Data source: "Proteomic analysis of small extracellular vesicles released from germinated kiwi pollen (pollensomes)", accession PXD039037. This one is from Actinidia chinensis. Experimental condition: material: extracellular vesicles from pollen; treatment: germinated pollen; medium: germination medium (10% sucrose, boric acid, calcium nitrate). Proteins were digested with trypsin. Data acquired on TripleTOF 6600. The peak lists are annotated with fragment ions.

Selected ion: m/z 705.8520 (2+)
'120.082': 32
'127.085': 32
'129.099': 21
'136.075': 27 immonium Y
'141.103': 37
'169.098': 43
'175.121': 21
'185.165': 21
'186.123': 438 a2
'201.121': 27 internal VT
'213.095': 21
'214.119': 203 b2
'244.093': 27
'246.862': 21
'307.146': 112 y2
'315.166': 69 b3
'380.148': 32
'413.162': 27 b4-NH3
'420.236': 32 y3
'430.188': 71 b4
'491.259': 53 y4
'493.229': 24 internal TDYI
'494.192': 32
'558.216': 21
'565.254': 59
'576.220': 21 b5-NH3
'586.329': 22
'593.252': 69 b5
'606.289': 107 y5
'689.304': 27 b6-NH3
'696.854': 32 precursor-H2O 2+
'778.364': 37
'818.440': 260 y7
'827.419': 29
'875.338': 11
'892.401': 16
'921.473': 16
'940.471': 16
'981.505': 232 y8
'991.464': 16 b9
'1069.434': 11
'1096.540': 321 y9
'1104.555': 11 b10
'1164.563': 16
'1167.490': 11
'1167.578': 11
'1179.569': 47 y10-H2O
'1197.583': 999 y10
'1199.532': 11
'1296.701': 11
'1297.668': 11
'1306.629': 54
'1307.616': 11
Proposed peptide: NVTDYIVDAIC(+57.02)K [0.99]
Mass error: +2.4 ppm | Intensity explained: 82% | Bonds covered: 8 of 11 | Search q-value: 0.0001 | Precursor neutral mass: 1409.689 Da | Residues the ladder does not order: N1-V2, I6-V7, C11-K12